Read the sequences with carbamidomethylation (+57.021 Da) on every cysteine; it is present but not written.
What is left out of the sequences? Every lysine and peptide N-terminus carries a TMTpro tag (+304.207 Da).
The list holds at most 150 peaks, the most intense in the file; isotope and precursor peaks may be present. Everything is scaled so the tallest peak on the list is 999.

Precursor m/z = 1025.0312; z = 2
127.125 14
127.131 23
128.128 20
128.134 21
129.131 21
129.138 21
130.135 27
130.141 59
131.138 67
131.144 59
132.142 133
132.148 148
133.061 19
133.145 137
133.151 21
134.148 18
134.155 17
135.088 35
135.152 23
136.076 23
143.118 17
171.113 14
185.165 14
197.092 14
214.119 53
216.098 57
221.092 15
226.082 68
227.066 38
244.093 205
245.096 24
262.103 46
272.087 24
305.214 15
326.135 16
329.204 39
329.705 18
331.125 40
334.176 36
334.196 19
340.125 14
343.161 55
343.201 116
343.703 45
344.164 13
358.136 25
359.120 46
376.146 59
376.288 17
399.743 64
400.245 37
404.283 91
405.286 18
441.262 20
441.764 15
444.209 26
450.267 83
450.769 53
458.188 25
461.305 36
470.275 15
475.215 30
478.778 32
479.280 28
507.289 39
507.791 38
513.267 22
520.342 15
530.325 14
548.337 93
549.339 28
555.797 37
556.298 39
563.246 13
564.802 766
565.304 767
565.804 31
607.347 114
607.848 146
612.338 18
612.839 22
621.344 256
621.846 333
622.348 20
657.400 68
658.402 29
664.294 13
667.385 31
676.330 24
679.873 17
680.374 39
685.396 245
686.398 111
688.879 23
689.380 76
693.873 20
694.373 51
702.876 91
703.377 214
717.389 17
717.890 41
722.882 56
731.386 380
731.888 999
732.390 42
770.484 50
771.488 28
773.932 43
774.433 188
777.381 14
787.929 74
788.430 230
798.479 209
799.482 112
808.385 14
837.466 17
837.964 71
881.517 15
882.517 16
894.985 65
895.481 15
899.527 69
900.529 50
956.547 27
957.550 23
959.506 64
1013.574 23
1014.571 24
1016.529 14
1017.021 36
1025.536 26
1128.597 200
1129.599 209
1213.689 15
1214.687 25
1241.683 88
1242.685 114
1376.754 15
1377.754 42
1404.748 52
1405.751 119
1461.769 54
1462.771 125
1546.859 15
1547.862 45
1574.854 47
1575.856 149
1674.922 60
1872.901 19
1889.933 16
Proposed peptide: VGSHITGGDIYGIVNEN (99%)
Modified residues: only the fixed ones; Theoretical neutral mass: 2048.0499 Da; Mass error: -1.0 ppm; Bonds covered: 15 of 16; Protein: V-type proton ATPase catalytic subunit A (Atp6v1a, P50516); Position in protein: 143-159; Species: Mus musculus; Cleavage: one end was not made by the enzyme
Fragment matches:
  262.10 y2 +EN
  376.15 y3 +N
  475.22 y4 +V
  808.39 y7 +YGI
  404.28 b1 +V
  461.31 b2 +G
  548.34 b3 +S
  685.40 b4 +H
  798.48 b5 +I
  899.53 b6 +T
  956.55 b7 +G
  1013.57 b8 +G
  507.29 b8(2+)
  1128.60 b9 +D
  564.80 b9(2+)
  1241.68 b10 +I
  621.34 b10(2+)
  1404.75 b11 +Y
  702.88 b11(2+)
  1461.77 b12 +G
  731.39 b12(2+)
  1574.85 b13 +I
  787.93 b13(2+)
  837.47 b14(2+) +V
  244.09 y2-H2O
  358.14 y3-H2O
  359.12 y3-NH3
  458.19 y4-NH3
  530.33 b3-H2O
  667.39 b4-H2O
  881.52 b6-H2O
  555.80 b9-H2O(2+)
  612.34 b10-H2O(2+)
  693.87 b11-H2O(2+)
  376.29 a1
  520.34 a3
  657.40 a4
  770.48 a5
  1213.69 a10
  1376.75 a11
  1546.86 a13
  1016.53 precursor-NH3(2+)
  216.10 TGG internal
  331.13 TGGD internal
  334.18 IYG internal
  343.16 VNE internal
  136.08 imm Y
  305.21 whole tag
  127.13 reporter
  127.13 reporter
  128.13 reporter
  128.13 reporter
  129.13 reporter
  129.14 reporter
  130.14 reporter
  130.14 reporter
  131.14 reporter
  131.14 reporter
  132.14 reporter
  132.15 reporter
  133.15 reporter
  133.15 reporter
  134.15 reporter
  134.16 reporter
  135.15 reporter
  245.10 y2-H2O M+1
  344.16 VNE internal M+1
  405.29 b1 M+1
  507.79 b8(2+) M+1
  549.34 b3 M+1
  556.30 b9-H2O(2+) M+1
  565.30 b9(2+) M+1
  565.80 b9(2+) M+2
  612.84 b10-H2O(2+) M+1
  621.85 b10(2+) M+1
  622.35 b10(2+) M+2
  658.40 a4 M+1
  686.40 b4 M+1
  771.49 a5 M+1
  799.48 b5 M+1
  882.52 b6-H2O M+1
  900.53 b6 M+1
  957.55 b7 M+1
  1014.57 b8 M+1
  1129.60 b9 M+1
  1242.69 b10 M+1

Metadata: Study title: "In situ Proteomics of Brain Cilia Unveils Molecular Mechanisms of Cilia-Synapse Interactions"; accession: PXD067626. Organism of origin: Mus musculus. Recorded for this sample: extract: streptavidin-enriched biotinylated proteins; fraction: fraction 4. Digestion was done with trypsin. Dissociation method: HCD.